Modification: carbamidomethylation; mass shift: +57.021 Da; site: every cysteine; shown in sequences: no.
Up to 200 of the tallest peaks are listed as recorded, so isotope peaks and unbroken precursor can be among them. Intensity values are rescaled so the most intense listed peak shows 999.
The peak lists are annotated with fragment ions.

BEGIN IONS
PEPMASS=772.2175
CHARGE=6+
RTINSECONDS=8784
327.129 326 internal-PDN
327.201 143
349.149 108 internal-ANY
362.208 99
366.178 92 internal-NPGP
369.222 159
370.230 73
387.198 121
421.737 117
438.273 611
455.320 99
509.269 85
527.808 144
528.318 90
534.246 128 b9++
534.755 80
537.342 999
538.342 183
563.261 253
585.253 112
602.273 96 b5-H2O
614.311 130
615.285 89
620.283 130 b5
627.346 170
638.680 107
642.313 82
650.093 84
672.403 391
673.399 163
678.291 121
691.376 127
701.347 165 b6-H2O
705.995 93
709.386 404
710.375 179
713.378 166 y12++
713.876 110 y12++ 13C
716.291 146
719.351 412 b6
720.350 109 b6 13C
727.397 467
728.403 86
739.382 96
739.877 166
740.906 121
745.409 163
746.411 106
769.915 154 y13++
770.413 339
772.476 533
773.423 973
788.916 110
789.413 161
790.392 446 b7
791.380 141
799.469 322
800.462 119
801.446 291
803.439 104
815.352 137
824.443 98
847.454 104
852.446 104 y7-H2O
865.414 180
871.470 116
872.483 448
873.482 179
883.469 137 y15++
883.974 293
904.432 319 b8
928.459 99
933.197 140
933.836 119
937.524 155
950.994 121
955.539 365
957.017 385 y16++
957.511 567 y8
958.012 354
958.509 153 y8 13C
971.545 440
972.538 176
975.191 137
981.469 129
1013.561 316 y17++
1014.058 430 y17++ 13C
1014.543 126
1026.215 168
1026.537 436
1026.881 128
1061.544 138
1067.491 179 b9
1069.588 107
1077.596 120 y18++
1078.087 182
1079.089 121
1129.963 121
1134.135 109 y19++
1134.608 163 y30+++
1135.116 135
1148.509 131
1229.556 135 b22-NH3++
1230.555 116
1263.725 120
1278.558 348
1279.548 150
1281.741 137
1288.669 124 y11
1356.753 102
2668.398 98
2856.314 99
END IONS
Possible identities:
1. SHTFFVANYCPDNPGPNVNTELQIFNILHFALSMAERHVK, 0.90
Modified residues: only the fixed ones
Chemical formula: C209H311N57O59S2
Monoisotopic mass: 4627.2529 Da
Precursor error: +1.8 ppm
Explained intensity: 25%
Protein match: G domain-containing protein (NEMVEDRAFT_v1g218210, A7SVQ4)
Residues: 313-352
Measured neutral mass: 4627.261 Da

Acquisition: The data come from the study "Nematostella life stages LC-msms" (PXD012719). Source organism: Nematostella vectensis. The peptides result from digestion with trypsin. Fragmentation was carried out by HCD, with Q Exactive as the instrument.